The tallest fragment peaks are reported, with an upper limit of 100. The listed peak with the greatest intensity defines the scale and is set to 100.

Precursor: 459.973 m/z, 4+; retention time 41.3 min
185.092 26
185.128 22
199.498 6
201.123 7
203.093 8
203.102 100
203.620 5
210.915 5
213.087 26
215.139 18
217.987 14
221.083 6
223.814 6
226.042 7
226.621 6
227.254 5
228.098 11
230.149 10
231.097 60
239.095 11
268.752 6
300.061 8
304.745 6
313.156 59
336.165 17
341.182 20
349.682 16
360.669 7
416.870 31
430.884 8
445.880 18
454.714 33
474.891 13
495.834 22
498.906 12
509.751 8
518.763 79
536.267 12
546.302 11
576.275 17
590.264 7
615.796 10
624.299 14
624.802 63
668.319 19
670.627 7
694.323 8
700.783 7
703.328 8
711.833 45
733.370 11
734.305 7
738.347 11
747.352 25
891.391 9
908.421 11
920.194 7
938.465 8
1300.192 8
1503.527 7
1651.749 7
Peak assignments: none made
Candidates, best first: none found

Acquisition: Sample: Chlorobaculum tepidum TLS. Sample conditions: material: whole cell lysate; time: 40 hours post incubation. The proteins underwent trypsin digestion. Method used for fragmentation: HCD.